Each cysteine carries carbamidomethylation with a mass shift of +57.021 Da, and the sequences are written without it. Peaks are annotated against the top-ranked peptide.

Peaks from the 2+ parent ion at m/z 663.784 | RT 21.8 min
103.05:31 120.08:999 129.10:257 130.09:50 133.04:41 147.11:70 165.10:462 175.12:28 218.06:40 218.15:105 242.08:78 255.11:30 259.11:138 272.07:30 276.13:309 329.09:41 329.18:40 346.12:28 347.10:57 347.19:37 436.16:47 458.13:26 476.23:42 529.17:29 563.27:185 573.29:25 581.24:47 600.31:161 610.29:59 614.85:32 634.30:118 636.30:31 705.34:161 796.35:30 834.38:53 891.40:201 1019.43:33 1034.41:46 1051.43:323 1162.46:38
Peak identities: 120.08 (Imm-F); 1051.43 (y10); 276.13 (b2); 129.10 (y1-18); 891.40 (y9); 563.27 (y5); 705.34 (y7); 259.11 (b2-17); 634.30 (y6); 218.15 (y2); 147.11 (y1); 347.10 (CGE internal); 834.38 (y8); 130.09 (y1-17); 581.24 (y11-18(2+)); 436.16 (b3); 1034.41 (y10-17); 476.23 (y4); 133.04 (Imm-C(cam)); 329.09 (CGE-18 internal); 218.06 (CG internal); 329.18 (y3-18); 347.19 (y3); 346.12 (SEE internal)
Interpretation: FQCGEAASEEAK - 0.99
Elemental formula: C54H83N15O22S; Theoretical neutral mass: 1325.5558 Da; Cleavages seen: 10 of 11; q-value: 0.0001; Protein match: Elongation factor Ts, mitochondrial (TSFM, A0A671TIF7); Residues the ladder does not order: F1-Q2

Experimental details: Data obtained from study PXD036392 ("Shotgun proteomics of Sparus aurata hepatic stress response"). Sampled organism(s): Sparus aurata. Sample details: material: liver; trial: net handling; time: 45 days. enzyme=trypsin. The mass spectrometer used for acquisition was Q Exactive.